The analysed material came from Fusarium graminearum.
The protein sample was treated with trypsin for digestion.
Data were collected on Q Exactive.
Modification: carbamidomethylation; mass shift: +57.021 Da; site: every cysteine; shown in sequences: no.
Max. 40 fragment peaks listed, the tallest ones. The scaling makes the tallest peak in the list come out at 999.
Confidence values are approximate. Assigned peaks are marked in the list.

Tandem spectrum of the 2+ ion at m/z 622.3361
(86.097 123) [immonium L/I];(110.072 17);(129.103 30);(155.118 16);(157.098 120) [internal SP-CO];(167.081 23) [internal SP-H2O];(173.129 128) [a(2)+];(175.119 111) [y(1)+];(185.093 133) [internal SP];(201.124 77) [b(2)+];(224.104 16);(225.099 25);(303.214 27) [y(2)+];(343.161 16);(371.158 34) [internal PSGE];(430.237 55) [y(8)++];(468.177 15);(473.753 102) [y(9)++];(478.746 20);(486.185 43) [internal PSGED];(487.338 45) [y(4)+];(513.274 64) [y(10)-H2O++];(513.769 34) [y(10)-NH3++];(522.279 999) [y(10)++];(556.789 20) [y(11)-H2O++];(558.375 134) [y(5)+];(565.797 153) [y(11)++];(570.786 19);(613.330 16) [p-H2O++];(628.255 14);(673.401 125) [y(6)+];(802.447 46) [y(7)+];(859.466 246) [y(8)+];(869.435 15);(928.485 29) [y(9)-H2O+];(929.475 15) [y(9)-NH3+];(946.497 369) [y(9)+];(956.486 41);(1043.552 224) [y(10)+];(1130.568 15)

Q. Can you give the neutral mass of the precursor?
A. Multiplying (m/z − 1.00728) by 2 gives a neutral mass of 1242.658 Da.

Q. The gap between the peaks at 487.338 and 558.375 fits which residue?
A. Observed 71.037, residue mass 71.037, matched to alanine (A).

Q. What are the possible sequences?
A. LSPSGEDAAIKR
Conf.: almost certain, 99%

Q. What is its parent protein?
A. Protein kinase domain-containing protein (FUG_LOCUS122030, A0A2H3HJG0, Gibberella zeae), residues 54 to 65.